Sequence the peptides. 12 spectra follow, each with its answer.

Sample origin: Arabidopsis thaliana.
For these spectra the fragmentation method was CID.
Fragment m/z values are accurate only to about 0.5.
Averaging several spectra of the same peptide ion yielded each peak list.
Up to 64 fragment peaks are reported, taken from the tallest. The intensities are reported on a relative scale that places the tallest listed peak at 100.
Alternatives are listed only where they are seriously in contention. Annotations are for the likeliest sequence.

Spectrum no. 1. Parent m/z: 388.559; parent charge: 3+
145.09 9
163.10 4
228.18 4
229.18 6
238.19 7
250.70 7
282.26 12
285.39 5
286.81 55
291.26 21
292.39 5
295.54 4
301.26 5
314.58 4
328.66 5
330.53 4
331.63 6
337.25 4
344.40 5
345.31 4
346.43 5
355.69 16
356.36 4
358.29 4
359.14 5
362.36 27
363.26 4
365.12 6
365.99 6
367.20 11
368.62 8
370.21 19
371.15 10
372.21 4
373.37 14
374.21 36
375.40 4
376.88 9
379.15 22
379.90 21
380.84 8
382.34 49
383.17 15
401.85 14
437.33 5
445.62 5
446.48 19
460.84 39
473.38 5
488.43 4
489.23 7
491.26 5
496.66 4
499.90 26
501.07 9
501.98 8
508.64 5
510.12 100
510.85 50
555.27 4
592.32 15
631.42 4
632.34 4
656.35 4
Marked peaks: 291.26 = y1 | 362.36 = y2 | 491.26 = y3 | 592.32 = y4 | 460.84 = y7^2 | 301.26 = b2 | 286.81 = b4^2 | 401.85 = b6^2 | 363.26 = y2+i
Sequence: [iTRAQ4plex]-VGRDTEAK[iTRAQ4plex] [high, 99%]
Calculated monoisotopic mass: 1162.6550 Da
Share of listed intensity explained: 23%
Backbone bonds with an ion: 6 of 7
Taxon: Arabidopsis thaliana

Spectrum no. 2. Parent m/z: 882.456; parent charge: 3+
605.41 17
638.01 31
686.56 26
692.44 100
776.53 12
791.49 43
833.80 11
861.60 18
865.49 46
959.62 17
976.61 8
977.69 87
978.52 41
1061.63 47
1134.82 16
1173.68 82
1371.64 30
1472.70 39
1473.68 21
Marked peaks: 605.41 = y4 | 692.44 = y5 | 791.49 = y6 | 1173.68 = y10 | 638.01 = y11^2 | 865.49 = b7 | 1371.64 = b11 | 686.56 = b11^2 | 1472.70 = b12 | 977.69 = b17^2 | 1134.82 = b20^2 | 776.53 = b13-H2O^2 | 1061.63 = b19-H2O^2 or b9-H2O | 1473.68 = b12+i
Sequence: [iTRAQ4plex]-LESGGYNLTYETPDGLVSVQSK[iTRAQ4plex] [fairly high, 90%]
Calculated monoisotopic mass: 2644.3476 Da
Share of listed intensity explained: 86%
Backbone bonds with an ion: 7 of 21
Taxon: Arabidopsis thaliana

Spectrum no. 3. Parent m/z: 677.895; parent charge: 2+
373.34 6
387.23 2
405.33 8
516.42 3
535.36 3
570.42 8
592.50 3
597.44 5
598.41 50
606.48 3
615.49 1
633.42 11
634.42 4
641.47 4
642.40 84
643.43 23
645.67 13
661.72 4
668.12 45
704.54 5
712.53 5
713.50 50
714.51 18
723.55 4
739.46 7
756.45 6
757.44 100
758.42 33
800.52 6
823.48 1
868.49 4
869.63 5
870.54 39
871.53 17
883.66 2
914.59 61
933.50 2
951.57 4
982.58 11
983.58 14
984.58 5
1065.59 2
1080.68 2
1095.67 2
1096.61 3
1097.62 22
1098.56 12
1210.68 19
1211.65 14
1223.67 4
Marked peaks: 642.40 = y4 | 757.44 = y5 | 870.54 = y6 | 983.58 = y7 | 1097.62 = y8 | 598.41 = b4 | 713.50 = b5 | 800.52 = b6 | 739.46 = y5-H2O | 1080.68 = y8-NH3 | 883.66 = b7-H2O | 570.42 = a4 | 643.43 = y4+i | 714.51 = b5+i | 758.42 = y5+i | 871.53 = y6+i | 984.58 = y7+i | 1098.56 = y8+i
Sequence: [iTRAQ4plex]-LNLIN[Deamidated]STYK[iTRAQ4plex] [high, 99%]
Calculated monoisotopic mass: 1353.7748 Da
Share of listed intensity explained: 65%
Backbone bonds with an ion: 6 of 8
Taxon: Arabidopsis thaliana

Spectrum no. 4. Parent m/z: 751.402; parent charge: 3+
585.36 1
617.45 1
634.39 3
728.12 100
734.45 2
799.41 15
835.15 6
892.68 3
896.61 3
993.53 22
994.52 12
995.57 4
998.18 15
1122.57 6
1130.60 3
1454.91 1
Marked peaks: 634.39 = y5 | 896.61 = y7 | 993.53 = y8 | 1130.60 = y9 | 1454.91 = y12 | 728.12 = y12^2 | 835.15 = y14^2 | 892.68 = y15^2 | 998.18 = y17^2 | 1122.57 = b9 | 994.52 = y8+i
Sequence: [iTRAQ4plex]-INPDVDPQVHPYVATGNK[iTRAQ4plex] [fairly high, 90%]
Calculated monoisotopic mass: 2251.1841 Da
Share of listed intensity explained: 89%
Backbone bonds with an ion: 8 of 17

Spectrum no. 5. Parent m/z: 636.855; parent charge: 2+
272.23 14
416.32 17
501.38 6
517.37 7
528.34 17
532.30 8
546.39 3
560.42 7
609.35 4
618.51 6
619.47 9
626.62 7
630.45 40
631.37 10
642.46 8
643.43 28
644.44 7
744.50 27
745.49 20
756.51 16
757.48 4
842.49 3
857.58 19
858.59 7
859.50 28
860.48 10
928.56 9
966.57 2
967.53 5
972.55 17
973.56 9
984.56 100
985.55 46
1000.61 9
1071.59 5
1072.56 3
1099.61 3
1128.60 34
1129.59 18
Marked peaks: 517.37 = y4 | 630.45 = y5 | 745.49 = y6 | 859.50 = y7 | 972.55 = y8 | 1071.59 = y9 | 528.34 = b4 | 643.43 = b5 | 756.51 = b6 | 984.56 = b8 | 272.23 = y2-NH3 | 842.49 = y7-NH3 | 966.57 = b8-H2O | 967.53 = b8-NH3 | 631.37 = y5+i | 644.44 = b5+i | 757.48 = b6+i | 860.48 = y7+i | 973.56 = y8+i | 985.55 = b8+i | 1072.56 = y9+i
Sequence: [iTRAQ4plex]-GVLNDLLDNR [high, 99%]
Calculated monoisotopic mass: 1271.6955 Da
Share of listed intensity explained: 66%
Backbone bonds with an ion: 7 of 9
Taxon: Arabidopsis thaliana

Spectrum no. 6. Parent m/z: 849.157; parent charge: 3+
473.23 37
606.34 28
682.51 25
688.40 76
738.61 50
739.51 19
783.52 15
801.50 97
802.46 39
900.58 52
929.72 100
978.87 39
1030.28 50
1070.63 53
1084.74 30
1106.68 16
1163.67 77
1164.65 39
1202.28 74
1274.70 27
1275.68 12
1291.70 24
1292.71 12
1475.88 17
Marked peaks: 606.34 = y4 | 1106.68 = y7 | 1163.67 = y8 | 1291.70 = y9 | 1475.88 = y11 | 738.61 = y11^2 | 929.72 = y15^2 | 978.87 = y16^2 | 688.40 = b6 | 801.50 = b7 | 900.58 = b8 | 1070.63 = b10 | 1274.70 = y9-NH3 | 783.52 = b7-H2O | 802.46 = b7+i | 1164.65 = y8+i | 1275.68 = y9-NH3+i | 1292.71 = y9+i
Sequence: [iTRAQ4plex]-GTGQTVIVAVLAQGEK[iTRAQ4plex]VDEAK[iTRAQ4plex] [fairly high, 90%]
Calculated monoisotopic mass: 2544.4488 Da
Share of listed intensity explained: 77%
Backbone bonds with an ion: 9 of 20
Taxon: Arabidopsis thaliana

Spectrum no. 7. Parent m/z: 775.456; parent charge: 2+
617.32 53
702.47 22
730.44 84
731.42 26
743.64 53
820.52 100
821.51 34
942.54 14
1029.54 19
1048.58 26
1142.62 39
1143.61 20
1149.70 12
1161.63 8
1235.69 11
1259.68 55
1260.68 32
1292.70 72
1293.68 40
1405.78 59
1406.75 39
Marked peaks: 820.52 = y6 | 1235.69 = y10 | 1292.70 = y11 | 617.32 = b5 | 730.44 = b6 | 1259.68 = b11 | 942.54 = b8-H2O | 1029.54 = b9-H2O | 1142.62 = b10-H2O | 702.47 = a6 or y5-NH3 | 731.42 = b6+i | 821.51 = y6+i | 1260.68 = b11+i | 1293.68 = y11+i
Sequence: [iTRAQ4plex]-IGSTNITESIVK[iTRAQ4plex] [fairly high, 90%]
Calculated monoisotopic mass: 1548.8967 Da
Share of listed intensity explained: 73%
Backbone bonds with an ion: 5 of 11
Taxon: Arabidopsis thaliana

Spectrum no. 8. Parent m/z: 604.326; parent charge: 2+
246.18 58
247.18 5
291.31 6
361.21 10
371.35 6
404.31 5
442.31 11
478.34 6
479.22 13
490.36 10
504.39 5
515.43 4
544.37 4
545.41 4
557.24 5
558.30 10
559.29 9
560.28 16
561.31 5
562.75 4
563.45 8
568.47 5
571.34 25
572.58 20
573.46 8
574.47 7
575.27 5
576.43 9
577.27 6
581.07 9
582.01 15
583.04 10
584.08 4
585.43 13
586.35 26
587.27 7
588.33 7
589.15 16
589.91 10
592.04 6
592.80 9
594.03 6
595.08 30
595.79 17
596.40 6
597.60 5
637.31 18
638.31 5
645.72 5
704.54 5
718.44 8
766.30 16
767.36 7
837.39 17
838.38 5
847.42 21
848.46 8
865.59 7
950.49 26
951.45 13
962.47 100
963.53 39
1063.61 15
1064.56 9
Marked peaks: 246.18 = y2 | 361.21 = y3 | 490.36 = y4 | 637.31 = y5 | 766.30 = y6 | 837.39 = y7 | 950.49 = y8 | 371.35 = b2 | 442.31 = b3 | 571.34 = b4 | 718.44 = b5 | 847.42 = b6 | 962.47 = b7 | 638.31 = y5+i | 767.36 = y6+i | 838.38 = y7+i | 848.46 = b6+i | 951.45 = y8+i | 963.53 = b7+i
Sequence: [iTRAQ4plex]-LLAEFEN[Deamidated]AR [high, 99%]
Calculated monoisotopic mass: 1206.6366 Da
Share of listed intensity explained: 50%
Backbone bonds with an ion: 7 of 8
Taxon: Arabidopsis thaliana

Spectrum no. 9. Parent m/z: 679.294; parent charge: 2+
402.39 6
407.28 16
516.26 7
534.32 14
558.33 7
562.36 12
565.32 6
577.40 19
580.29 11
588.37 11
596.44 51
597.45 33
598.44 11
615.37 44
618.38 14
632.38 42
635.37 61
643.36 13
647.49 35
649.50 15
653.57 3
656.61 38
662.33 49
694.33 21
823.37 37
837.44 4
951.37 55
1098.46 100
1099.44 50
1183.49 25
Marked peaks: 951.37 = y8 | 1098.46 = y9 | 407.28 = b2 | 1183.49 = b9 | 562.36 = y5-NH3 | 1099.44 = y9+i
Sequence: [iTRAQ4plex]-DFEENGSMER [fairly high, 90%]
Calculated monoisotopic mass: 1356.5738 Da
Share of listed intensity explained: 32%
Backbone bonds with an ion: 3 of 9

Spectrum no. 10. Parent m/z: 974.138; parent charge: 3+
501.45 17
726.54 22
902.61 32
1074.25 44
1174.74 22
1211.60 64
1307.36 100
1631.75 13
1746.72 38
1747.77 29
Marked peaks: 501.45 = y3 | 902.61 = y7 | 1174.74 = y8 | 1307.36 = y20^2 | 1631.75 = b12 | 1746.72 = b13 | 1074.25 = b16^2 | 726.54 = b5 or y16-H2O^3 | 1747.77 = b13+i
Sequence: [iTRAQ4plex]-YN[Deamidated]GVFQEC[Carbamidomethyl]C[Carbamidomethyl]QAEDK[iTRAQ4plex]GAC[Carbamidomethyl]LLPK[iTRAQ4plex] [fairly high, 85%] / something unlisted [very low, 15%]
Calculated monoisotopic mass: 2919.3931 Da
Share of listed intensity explained: 83%
Backbone bonds with an ion: 6 of 20

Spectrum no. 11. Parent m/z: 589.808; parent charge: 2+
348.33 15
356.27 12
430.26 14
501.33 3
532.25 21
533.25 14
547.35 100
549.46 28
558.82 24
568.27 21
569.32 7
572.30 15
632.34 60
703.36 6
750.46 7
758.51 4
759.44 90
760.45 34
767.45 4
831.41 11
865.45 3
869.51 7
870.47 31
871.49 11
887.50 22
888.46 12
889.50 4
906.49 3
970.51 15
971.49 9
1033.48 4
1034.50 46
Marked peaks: 348.33 = y2 | 547.35 = y4 | 759.44 = y6 | 887.50 = y7 | 632.34 = b4 | 703.36 = b5 | 831.41 = b6 | 888.46 = b7 | 869.51 = y7-H2O | 870.47 = b7-H2O or y7-NH3 | 760.45 = y6+i | 889.50 = b7+i
Sequence: [iTRAQ4plex]-M[Oxidation]QPDAQGK[iTRAQ4plex] [high, 99%]
Calculated monoisotopic mass: 1177.6005 Da
Share of listed intensity explained: 60%
Backbone bonds with an ion: 6 of 7
Taxon: Arabidopsis thaliana

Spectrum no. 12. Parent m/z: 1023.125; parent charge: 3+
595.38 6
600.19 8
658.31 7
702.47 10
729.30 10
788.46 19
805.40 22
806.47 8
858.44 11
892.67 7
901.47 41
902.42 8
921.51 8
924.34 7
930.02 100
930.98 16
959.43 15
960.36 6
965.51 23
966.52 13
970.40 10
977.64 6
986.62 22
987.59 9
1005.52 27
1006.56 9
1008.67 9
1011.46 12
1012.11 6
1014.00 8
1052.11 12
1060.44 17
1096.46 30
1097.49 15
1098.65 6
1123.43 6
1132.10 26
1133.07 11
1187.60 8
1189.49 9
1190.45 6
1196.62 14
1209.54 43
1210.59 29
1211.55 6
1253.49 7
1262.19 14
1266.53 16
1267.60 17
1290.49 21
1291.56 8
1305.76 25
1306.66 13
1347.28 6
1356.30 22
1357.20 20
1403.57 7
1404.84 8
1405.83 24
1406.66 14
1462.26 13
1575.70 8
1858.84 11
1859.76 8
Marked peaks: 600.19 = y4 | 729.30 = y5 | 858.44 = y6 | 959.43 = y7 | 1060.44 = y8 | 1189.49 = y9 | 1290.49 = y10 | 1403.57 = y11 | 702.47 = y11^2 | 1575.70 = y13 | 788.46 = y13^2 | 901.47 = y15^2 | 1858.84 = y16 | 930.02 = y16^2 | 986.62 = y17^2 | 1052.11 = y18^2 | 1132.10 = y19^2 | 1196.62 = y20^2 | 1262.19 = y21^2 | 1305.76 = y22^2 | 1356.30 = y23^2 | 1405.83 = y24^2 | 805.40 = b6 | 965.51 = b7 | 1096.46 = b8 | 1209.54 = b9 | 1266.53 = b10 | 977.64 = y17-H2O^2 | 1187.60 = y20-H2O^2 | 658.31 = b5-H2O | 806.47 = b6+i | 960.36 = y7+i | 966.52 = b7+i | 1097.49 = b8+i | 1190.45 = y9+i | 1210.59 = b9+i | 1291.56 = y10+i | 1859.76 = y16+i
Sequence: [iTRAQ4plex]-IVTSMEC[Carbamidomethyl]MIGPEGDLTETTEEQC[Carbamidomethyl]HR [high, 99%]
Calculated monoisotopic mass: 3066.3524 Da
Share of listed intensity explained: 72%
Backbone bonds with an ion: 19 of 24
Taxon: Arabidopsis thaliana